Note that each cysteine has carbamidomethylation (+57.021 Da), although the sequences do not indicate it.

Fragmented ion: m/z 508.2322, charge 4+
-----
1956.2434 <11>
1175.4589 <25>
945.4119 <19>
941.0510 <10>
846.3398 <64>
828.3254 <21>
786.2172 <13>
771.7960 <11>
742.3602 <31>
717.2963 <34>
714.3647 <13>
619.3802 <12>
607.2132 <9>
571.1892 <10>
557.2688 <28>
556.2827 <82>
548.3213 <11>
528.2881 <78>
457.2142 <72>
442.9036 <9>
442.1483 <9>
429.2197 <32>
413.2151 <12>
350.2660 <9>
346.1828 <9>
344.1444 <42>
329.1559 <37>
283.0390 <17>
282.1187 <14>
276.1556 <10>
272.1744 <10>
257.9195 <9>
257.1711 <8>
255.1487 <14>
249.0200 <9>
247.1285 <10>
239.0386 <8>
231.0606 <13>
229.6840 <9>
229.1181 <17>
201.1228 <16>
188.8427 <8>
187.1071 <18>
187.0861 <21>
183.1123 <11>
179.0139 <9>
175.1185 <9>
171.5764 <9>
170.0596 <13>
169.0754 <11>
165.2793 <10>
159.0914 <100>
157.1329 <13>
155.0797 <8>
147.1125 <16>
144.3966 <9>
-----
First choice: GRDQVWLDDVECSGHEK - firm
Mods: only the fixed ones | Calculated monoisotopic mass: 2028.8960 Da | Error: +1.8 ppm | Intensity explained: 69% | Cleavages seen: 12 of 16 | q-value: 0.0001 | Neutral mass: 2028.900 Da | Residues the ladder does not order: G1-D3, S13-G14
Peak assignments: 147.1125 (y1), 159.0914 (Imm-W), 201.1228 (internal LD-CO), 229.1181 (internal LD), 231.0606 (internal DD), 276.1556 (y2), 282.1187 (internal SGH), 329.1559 (b3), 344.1444 (internal LDD), 413.2151 (y3), 429.2197 (a4), 442.1483 (internal CSGH), 457.2142 (b4), 528.2881 (a5), 556.2827 (b5), 557.2688 (y5), 714.3647 (a6), 717.2963 (y6), 742.3602 (b6), 828.3254 (y7-H2O), 846.3398 (y7), 945.4119 (y8), 1175.4589 (y10)

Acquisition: In terms of species, the sample is from Sparus aurata. Sample details: material: liver; trial: overcrowding; time: 54 days. Protease for the digest: trypsin. Spectrometer: Q Exactive.